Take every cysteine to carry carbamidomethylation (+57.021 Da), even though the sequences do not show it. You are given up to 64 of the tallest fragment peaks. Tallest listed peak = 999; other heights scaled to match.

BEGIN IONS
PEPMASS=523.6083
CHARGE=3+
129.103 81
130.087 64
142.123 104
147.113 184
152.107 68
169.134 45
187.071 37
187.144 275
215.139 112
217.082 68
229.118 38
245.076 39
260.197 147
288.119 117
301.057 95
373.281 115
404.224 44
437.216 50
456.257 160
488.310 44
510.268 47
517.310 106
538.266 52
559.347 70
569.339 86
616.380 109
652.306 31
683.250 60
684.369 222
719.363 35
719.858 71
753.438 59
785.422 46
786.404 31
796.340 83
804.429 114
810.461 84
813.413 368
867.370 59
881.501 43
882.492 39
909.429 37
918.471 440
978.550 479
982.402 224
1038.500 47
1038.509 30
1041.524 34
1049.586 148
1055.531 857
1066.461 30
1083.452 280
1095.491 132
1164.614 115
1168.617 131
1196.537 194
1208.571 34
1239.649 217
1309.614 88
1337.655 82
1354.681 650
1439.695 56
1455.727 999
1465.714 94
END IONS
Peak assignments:
y1 +K: 147.113
y2 +L: 260.197
y3 +L: 373.281
y3++: 187.144
y4 +D: 488.310
y5 +A: 559.347
y7 +NM: 804.429
y8 +N: 918.471
y9 +H: 1055.531
y10 +L: 1168.617
y11 +A: 1239.649
y12 +D: 1354.681
y13 +T: 1455.727
b2 +LT: 215.139
b11: 1196.537
b12 +L: 1309.614
y1-H2O: 129.103
y1-NH3: 130.087
y9-NH3: 1038.500
y12-NH3: 1337.655
y13-H2O++: 719.363
y13-NH3++: 719.858
DA internal: 187.071
TD internal: 217.082
DL internal: 229.118
TDA internal: 288.119
DALH internal: 437.216
Candidate sequences:
1) LTDALHNNMADLLK, probability 0.99
Formula: C67H113N19O22S; Error: +0.2 ppm; Intensity explained: 58%; Bond coverage: 12 of 13; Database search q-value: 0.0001; From protein: Tripeptidyl-peptidase 2 (LOC113501996, A0A7E5WG84); Residues: 1244-1257; Residues the ladder does not order: N8-M9

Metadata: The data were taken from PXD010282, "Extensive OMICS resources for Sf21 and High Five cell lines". The study covers Spodoptera frugiperda and Trichoplusia ni. Proteogenomic resource study building genome assemblies and gene predictions for the insect cell lines Sf21 (Spodoptera frugiperda) and High Five (Trichoplusia ni). Deep proteomes of each cell line were acquired to validate predicted genes; there is no experimental treatment. Sample conditions: strain: High Five; material: cells; extract: tryptic peptides, high pH reversed-phase prefractionated; method: MaxQuant Andromeda peak list, HCD FTMS. Enzyme used for proteolysis: trypsin. Where isotope peaks gave a fragment's charge, it was converted to its singly charged m/z.